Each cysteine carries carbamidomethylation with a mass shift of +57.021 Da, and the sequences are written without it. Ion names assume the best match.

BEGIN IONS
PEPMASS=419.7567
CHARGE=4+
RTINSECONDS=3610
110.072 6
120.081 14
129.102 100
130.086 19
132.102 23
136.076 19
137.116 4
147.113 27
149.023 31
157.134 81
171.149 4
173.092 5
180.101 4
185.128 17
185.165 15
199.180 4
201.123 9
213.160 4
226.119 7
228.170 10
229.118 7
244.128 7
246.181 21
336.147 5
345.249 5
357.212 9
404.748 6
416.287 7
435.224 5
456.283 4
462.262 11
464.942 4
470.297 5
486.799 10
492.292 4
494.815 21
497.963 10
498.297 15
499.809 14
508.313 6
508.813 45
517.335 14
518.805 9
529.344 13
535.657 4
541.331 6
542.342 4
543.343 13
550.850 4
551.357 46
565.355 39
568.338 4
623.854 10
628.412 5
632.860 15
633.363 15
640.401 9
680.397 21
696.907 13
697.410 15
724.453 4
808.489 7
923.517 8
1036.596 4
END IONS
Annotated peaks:
- 147.113: y1 +K
- 246.181: y2 +V
- 345.249: y3 +V
- 416.287: y4 +A
- 517.335: y5 +T
- 680.397: y6 +Y
- 808.489: y7 +K
- 404.748: y7 2+
- 923.517: y8 +D
- 462.262: y8 2+
- 1036.596: y9 +I
- 518.805: y9 2+
- 568.338: y10 2+ +V
- 632.860: y11 2+ +E
- 696.907: y12 2+ +K
- 464.942: y12 3+
- 497.963: y13 3+ +V
- 535.657: y14 3+ +I
- 185.128: b2 +AI
- 541.331: b5 +VKE
- 640.401: b6 +V
- 129.102: y1-H2O
- 130.086: y1-NH3
- 228.170: y2-H2O
- 623.854: y11-H2O 2+
- 157.134: a2
- 357.212: VKE internal
- 435.224: YTAV internal
- 456.283: VKEV internal
- 470.297: IVKE internal
- 136.076: imm(Y)
- 498.297: y13 3+ iso1
- 633.363: y11 2+ iso1
- 697.410: y12 2+ iso1
Assignment: AIVKEVIDKYTAVVK, confident
Mass error: +3.4 ppm | Observed mass: 1674.998 Da | Residues whose order the peaks leave open: none

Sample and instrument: Sample origin: Homo sapiens. Sample details: extract: whole proteome; method: triplex SILAC (light/medium/heavy), basic reversed-phase fractionation, Q Exactive; silac mix: light DMSO, medium lenalidomide 1 uM, heavy lenalidomide 10 uM; fraction: 01. The protease here was trypsin. Precursor fragmentation: HCD.